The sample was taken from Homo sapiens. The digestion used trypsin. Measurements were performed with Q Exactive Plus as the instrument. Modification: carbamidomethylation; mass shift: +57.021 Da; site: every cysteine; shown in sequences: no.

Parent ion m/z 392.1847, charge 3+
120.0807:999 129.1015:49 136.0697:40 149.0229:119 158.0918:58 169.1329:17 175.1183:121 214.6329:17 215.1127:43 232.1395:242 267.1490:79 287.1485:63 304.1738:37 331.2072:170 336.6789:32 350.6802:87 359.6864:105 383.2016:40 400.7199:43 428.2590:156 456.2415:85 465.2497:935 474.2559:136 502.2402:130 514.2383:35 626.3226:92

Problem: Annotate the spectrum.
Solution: y1 = 175.1183 | y2 = 232.1395 | y3 = 331.2072 | y4 = 428.2590 | y4(2+) = 214.6329 | y8(2+) = 514.2383 | y1-17 = 158.0918 | y2-17 = 215.1127 | y6-98 = 626.3226 | y8-98(2+) = 465.2497 | a2 = 267.1490 | int(FR) = 304.1738 | imm. F = 120.0807

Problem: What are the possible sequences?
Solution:
- FFRES[Phospho]PVGR: 99%

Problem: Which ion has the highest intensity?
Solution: m/z 120.0807, ion imm. F, the immonium ion of phenylalanine.

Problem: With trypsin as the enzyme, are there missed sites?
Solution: Yes; the enzyme missed 1, after R3.